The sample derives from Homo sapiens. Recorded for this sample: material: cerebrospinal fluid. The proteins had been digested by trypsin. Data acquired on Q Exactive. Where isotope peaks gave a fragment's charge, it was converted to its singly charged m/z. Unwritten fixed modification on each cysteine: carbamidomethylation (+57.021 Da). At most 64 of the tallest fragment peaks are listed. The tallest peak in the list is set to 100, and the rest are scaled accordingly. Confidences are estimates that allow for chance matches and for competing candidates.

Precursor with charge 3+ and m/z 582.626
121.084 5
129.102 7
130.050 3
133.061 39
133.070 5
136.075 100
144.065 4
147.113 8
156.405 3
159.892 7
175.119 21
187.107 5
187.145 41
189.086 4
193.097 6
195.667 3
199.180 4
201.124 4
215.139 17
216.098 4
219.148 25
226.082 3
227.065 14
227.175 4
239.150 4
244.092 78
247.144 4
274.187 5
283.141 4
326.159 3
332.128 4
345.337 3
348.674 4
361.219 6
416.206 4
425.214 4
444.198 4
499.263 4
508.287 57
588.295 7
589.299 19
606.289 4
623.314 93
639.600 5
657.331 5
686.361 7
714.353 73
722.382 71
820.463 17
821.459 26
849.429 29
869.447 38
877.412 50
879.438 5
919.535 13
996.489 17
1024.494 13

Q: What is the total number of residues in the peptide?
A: It contains 16 residues.

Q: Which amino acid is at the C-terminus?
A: It is arginine (R).

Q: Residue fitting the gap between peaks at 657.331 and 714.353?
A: The spacing comes out at 57.022. That corresponds to glycine (G), residue mass 57.021.

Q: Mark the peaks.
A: y1+ +R 175.119 | y2+ +V 274.187 | y3+ +S 361.219 | y4+ +F 508.287 | y5+ +D 623.314 | y6+ +V 722.382 | y7+ +F 869.447 | b5+ 499.263 | b7+ +GT 657.331 | b8+ +G 714.353 | b9+ +Y 877.412 | y5-NH3+ 606.289 | b2-NH3+ 239.150 | b8-H2O++ 348.674 | a8+ 686.361 | internal-SV 187.107 | internal-GTG 216.098 | internal-FV-CO 219.148 | internal-GGE-H2O 226.082 | internal-GGE 244.092 | internal-FV 247.144 | Imm-Y 136.075

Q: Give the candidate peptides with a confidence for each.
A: VRGGEGTGYFVDFSVR (prob. 99%)

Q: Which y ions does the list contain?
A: y1, y2, y3, y4, y5, y6 and y7.

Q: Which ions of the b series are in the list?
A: b5, b7, b8 and b9.